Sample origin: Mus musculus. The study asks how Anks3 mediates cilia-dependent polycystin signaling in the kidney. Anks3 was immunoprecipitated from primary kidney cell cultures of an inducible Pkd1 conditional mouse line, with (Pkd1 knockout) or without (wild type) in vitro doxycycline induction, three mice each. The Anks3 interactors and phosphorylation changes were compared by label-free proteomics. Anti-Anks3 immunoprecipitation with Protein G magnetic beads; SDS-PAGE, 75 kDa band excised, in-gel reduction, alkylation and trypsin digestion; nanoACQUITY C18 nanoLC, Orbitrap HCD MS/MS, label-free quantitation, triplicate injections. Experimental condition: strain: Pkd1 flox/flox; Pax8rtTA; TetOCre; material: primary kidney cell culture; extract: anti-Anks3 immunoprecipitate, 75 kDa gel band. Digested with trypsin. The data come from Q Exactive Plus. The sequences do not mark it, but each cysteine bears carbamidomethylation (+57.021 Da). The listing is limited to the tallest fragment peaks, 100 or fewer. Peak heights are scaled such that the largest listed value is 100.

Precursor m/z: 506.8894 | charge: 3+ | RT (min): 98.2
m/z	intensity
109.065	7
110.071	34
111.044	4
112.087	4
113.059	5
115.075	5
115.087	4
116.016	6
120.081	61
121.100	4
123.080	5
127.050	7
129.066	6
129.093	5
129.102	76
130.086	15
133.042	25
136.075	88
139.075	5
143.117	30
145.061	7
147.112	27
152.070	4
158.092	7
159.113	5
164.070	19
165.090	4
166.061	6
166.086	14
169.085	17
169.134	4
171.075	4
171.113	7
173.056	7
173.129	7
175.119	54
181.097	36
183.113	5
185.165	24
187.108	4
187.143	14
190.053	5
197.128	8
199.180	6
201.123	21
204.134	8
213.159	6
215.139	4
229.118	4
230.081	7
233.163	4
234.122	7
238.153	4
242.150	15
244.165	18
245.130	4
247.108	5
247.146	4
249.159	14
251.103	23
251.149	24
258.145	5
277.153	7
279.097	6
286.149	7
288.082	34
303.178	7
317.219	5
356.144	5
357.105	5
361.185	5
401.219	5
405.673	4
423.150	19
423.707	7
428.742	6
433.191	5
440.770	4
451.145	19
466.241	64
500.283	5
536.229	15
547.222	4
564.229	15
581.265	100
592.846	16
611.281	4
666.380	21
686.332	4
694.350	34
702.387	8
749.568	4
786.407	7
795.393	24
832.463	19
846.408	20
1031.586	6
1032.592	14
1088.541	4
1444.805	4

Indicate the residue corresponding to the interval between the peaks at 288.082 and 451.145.
A difference of 163.063 is observed; it matches tyrosine (Y), residue mass 163.063.

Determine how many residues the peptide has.
12 residues in total.

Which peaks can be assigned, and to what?
y1 175.119
y2 303.178
y3 466.241
y4 581.265
y5 694.350
y6 795.393
b2 173.056
b3 288.082
b4 451.145
b5 564.229
y1-NH3 158.092
y2-NH3 286.149
a2 145.061
a4 423.150
immonium R-NH3 112.087
immonium C(cam) 133.042
immonium Y 136.075

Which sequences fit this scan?
#1 N[Deamidated]GDYLCTLDYQR (prob. 98%)

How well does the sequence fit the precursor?
Taking 506.8892 as the calculated m/z, the error equals +0.5 ppm.

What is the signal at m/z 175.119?
m/z 175.119 is identified as y1, representing the last residue (R), charge 1+.

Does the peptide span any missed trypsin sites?
The peptide contains none.